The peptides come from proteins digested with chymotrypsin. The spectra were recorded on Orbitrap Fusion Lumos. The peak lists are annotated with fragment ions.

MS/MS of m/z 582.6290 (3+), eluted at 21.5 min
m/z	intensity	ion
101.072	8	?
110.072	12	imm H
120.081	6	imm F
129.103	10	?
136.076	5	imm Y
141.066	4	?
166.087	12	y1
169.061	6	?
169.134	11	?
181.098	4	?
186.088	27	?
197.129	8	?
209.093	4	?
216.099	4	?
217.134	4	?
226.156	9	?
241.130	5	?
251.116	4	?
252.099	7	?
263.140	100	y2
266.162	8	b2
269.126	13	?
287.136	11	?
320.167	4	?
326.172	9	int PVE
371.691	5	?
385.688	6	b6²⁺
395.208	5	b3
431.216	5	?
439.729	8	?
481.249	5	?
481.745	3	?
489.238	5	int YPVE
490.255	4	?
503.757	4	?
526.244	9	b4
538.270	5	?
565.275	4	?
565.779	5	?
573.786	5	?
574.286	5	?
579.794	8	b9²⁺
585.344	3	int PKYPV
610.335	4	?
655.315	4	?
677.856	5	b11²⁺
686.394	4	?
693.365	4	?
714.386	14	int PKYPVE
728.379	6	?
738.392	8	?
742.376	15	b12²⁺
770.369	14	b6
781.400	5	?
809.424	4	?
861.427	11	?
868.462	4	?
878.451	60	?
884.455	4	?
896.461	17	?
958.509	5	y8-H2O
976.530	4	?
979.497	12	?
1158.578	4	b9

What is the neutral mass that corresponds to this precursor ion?
The expression (m/z − 1.00728) × 3 evaluates to 1744.865 Da.

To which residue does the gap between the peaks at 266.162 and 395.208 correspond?
Gap: 129.046 | Match: glutamate (E) | Residue mass: 129.043

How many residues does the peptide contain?
The peptide is 14 residues long.

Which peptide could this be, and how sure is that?
HKEMPFPKYPVEPF (confidence 0.99)